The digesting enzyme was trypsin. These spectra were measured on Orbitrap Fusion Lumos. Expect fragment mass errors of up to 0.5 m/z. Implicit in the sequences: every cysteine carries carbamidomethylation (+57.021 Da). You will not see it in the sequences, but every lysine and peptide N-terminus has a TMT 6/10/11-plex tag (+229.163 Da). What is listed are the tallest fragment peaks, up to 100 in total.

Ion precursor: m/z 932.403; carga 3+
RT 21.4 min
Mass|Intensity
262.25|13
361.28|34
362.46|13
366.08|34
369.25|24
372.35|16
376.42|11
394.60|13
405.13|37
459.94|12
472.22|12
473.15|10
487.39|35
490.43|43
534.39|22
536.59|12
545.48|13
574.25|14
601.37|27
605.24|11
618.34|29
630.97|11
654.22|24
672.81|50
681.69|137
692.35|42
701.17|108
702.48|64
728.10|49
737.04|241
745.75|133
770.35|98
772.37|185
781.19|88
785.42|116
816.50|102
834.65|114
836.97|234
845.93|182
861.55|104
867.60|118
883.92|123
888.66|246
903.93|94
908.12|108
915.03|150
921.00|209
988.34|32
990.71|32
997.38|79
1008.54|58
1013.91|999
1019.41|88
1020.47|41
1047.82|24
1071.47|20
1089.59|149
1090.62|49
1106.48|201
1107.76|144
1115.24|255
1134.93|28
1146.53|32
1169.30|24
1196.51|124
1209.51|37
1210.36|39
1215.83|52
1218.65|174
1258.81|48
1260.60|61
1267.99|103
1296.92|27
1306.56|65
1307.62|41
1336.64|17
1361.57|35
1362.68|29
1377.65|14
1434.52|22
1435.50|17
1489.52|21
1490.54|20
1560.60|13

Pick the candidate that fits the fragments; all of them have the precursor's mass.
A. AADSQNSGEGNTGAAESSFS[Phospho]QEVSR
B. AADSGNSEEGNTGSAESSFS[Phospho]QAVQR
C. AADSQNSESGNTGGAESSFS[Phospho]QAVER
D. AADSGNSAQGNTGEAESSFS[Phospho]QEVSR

Option: A; peptide: AADSQNSGEGNTGAAESSFS[Phospho]QEVSR. Tally of matched b and y ions: 25 for A, 13 for B, 10 for C and 18 for D.

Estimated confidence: fairly high, 85%
Lower-ranked matches: AADSQNSGEGNTGAAESS[Phospho]FSQEVSR (very low, 10%)
Interpreted peaks for the leading candidate: y9 1106.48; b9 or b20++ 1089.59; b12++ 681.69; b14++ 745.75; y6 785.42; y7-H3PO4 834.65; b13-H2O++ 701.17; b23++ 1267.99; b6 816.50; b15++ 781.19; y8 1019.41; y11 1306.56; b5 702.48; b11 1260.60; y9-H3PO4 1008.54; b23-H2O++ 1258.81; y4 490.43; y8 isotope 1020.47; y11 isotope 1307.62; b3 487.39; b12 1361.57; y3 361.28; b10 1146.53; y19++ 990.71; b12 isotope 1362.68; y5-NH3 601.37; b22-H3PO4++ 1169.30; y20++ 1047.82; y13 1434.52; y13 isotope 1435.50; y13-H3PO4 1336.64; b2 372.35; y12 1377.65